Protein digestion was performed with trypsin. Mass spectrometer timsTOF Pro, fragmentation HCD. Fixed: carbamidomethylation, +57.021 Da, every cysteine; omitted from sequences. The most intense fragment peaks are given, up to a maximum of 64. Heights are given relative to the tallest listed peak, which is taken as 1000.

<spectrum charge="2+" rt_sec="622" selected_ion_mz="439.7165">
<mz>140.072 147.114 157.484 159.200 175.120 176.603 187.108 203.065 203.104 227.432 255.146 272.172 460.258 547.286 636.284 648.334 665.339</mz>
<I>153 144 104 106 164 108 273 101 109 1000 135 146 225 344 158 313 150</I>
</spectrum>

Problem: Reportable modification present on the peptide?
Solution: No, nothing to report.

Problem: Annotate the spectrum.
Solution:
m/z 175.120: y(1)
m/z 272.172: y(2)
m/z 460.258: y(4)
m/z 547.286: y(5)
m/z 648.334: y(6)
m/z 255.146: y(2)-NH3
m/z 203.104: a(2)

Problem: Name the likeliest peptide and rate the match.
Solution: ETTSSTPR (firm)

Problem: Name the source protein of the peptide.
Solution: Nuclear valosin-containing protein-like (NVL, O15381), residues 145 to 152.

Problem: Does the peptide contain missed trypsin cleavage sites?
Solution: None present.

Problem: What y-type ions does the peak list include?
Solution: y1, y2, y4, y5 and y6.

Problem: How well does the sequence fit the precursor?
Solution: The calculated value is m/z 439.7143, and the resulting error is +4.9 ppm.